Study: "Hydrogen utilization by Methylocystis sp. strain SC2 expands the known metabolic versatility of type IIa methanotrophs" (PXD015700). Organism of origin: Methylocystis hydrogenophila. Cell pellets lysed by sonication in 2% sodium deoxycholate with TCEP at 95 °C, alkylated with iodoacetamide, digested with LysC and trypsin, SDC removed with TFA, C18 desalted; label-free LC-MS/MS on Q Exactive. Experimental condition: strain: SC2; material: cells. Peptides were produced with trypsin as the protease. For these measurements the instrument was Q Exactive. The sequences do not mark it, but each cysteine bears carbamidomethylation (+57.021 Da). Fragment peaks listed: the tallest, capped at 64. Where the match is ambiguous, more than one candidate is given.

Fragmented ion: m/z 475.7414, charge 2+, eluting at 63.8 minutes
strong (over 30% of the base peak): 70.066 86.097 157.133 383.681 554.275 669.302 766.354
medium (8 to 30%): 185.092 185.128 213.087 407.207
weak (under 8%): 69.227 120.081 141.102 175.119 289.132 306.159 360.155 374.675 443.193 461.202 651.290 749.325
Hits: {"ALPDFTMR": 0.99}
Mods: none
Calculated monoisotopic mass: 949.4691 Da
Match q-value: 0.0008
Order taken from the database: A1-L2
Peak labels: 70.07 (imm. P) | 86.10 (imm. L/I) | 120.08 (imm. F) | 157.13 (a2) | 175.12 (y1) | 185.09 (internal-PD-CO) | 185.13 (b2) | 213.09 (internal-PD) | 289.13 (y2-NH3) | 306.16 (y2) | 360.16 (internal-PDF) | 374.68 (y6-H2O++) | 383.68 (y6++) | 407.21 (y3) | 461.20 (internal-PDFT) | 554.28 (y4) | 651.29 (y5-H2O) | 669.30 (y5) | 749.33 (y6-NH3) | 766.35 (y6)